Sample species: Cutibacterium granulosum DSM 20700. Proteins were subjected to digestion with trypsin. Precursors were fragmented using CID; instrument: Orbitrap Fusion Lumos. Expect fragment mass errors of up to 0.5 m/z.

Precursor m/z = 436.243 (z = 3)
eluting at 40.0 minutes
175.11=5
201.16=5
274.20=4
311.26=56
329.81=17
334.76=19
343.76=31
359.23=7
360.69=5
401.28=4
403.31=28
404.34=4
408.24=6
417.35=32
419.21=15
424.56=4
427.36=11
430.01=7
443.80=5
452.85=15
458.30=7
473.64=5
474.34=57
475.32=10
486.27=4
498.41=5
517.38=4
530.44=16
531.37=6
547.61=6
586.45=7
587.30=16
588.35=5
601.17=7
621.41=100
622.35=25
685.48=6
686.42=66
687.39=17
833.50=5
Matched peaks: 175.11 y1, 274.20 y2, 311.26 y5²⁺, 334.76 b6-H2O²⁺, 343.76 b6²⁺, 360.69 y6²⁺, 403.31 y3, 404.34 y3+i, 408.24 b7-H2O²⁺, 417.35 b7²⁺, 443.80 b8-H2O²⁺, 452.85 b8²⁺, 458.30 a4, 474.34 y4, 475.32 y4+i, 486.27 b4, 517.38 b9²⁺, 587.30 b5, 588.35 b5+i, 621.41 y5, 622.35 y5+i, 686.42 b6, 687.39 b6+i, 833.50 b7
Best candidate: SRLETVFAEVR
Estimated confidence: very high
Modified residues: none | Formula: C57H95N17O18 | Theoretical neutral mass: 1305.7041 Da | Bonds covered: 7 of 10 | From protein: Alpha-ketoglutarate decarboxylase (kgd, U1F1W3) | Species: Cutibacterium granulosum | Order not fixed by the main ion series: S1-E4